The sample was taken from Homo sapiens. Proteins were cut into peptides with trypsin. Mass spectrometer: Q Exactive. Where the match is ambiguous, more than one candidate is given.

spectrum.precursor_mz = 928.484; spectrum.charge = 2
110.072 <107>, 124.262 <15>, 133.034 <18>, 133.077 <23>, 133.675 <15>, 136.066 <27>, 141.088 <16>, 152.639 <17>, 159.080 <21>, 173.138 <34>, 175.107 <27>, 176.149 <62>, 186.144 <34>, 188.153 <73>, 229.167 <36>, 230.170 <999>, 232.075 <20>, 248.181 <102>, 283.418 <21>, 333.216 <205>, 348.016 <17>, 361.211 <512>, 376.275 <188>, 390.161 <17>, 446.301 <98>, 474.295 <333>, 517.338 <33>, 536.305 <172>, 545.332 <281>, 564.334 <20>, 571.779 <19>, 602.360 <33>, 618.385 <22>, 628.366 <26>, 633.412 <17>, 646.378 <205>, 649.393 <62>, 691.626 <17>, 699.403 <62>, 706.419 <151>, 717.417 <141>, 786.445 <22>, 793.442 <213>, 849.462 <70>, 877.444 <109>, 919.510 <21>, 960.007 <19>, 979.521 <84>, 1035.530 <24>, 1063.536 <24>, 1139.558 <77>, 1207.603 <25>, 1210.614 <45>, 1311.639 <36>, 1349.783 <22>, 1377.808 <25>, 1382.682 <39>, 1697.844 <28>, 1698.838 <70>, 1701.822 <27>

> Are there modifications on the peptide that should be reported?
Yes, record a TMT 6/10/11-plex tag on the N-terminus, carbamidomethylation on C6, carbamidomethylation on C11 and a TMT 6/10/11-plex tag on K12.

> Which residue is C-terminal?
Lysine [K].

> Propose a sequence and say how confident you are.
{"[TMT6plex]-MLATAC[Carbamidomethyl]WSGLC[Carbamidomethyl]K[TMT6plex]": "99%"}

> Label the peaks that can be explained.
cleaved tag (230.170), internal-AC[Carbamidomethyl] (232.075), a1 (333.216), b1 (361.211), y1 (376.275), a2 (446.301), b2 (474.295), a3 (517.338), y2 (536.305), b3 (545.332), a4 (618.385), b4-H2O (628.366), b4 (646.378), y3 (649.393), b5-H2O (699.403), y4 (706.419), b5 (717.417), y5 (793.442), b6 (877.444), y6 (979.521), a7 (1035.530), b7 (1063.536), y7 (1139.558), b9 (1207.603), y8 (1210.614), y9 (1311.639), y10 (1382.682)

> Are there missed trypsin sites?
It has none.